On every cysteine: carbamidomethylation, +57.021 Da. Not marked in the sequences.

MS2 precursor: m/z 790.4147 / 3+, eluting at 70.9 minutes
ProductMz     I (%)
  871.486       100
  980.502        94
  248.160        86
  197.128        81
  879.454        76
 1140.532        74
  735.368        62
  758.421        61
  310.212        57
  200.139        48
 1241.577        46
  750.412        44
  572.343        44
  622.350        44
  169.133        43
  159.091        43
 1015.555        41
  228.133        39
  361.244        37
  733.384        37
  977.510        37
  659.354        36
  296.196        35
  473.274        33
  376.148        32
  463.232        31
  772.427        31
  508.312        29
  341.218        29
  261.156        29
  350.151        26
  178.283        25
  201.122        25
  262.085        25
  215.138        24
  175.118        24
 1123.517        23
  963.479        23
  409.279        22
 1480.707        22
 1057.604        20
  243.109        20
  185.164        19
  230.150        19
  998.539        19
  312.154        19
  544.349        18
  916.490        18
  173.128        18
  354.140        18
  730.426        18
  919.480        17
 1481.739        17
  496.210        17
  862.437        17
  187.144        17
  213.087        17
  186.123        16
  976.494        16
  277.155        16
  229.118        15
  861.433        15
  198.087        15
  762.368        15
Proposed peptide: VPVLYWLSGLTCTEQNFITK (confidence 99%)
Modified residues: only the fixed ones; Elemental formula: C110H169N25O31S; Theoretical neutral mass: 2368.2137 Da; Error: +3.6 ppm; Intensity explained: 64%; Backbone bonds with an ion: 15 of 19; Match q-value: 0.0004; Measured neutral mass: 2368.222 Da
Peak annotations: y8 980.50, y2 248.16, b2 197.13, y7 879.45, y9 1140.53, b6 758.42, internal-PVL 310.21, y10 1241.58, y6 750.41, b5 572.34, y5 622.35, a2 169.13, imm. W 159.09, b9 1015.56, y3 361.24, y6-NH3 733.38, internal-PVLYW 659.35, b3 296.20, internal-PVLY 473.27, internal-LYW 463.23, y4 508.31, internal-YW 350.15, internal-LS 201.12, internal-TC 262.09, internal-LT 215.14, y8-NH3 963.48, b4 409.28, y13-H2O 1480.71, internal-QN 243.11, y2-H2O 230.15, a5 544.35, internal-LS-CO 173.13, a6 730.43, internal-LT-CO 187.14, internal-LY 277.16

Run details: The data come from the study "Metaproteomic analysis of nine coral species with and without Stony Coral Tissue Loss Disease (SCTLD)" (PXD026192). Sample details: organism: Meandrina meandrites; material: coral nubbin (tissue with skeleton). Protease: trypsin. Measurements were performed with Orbitrap Fusion Lumos as the instrument.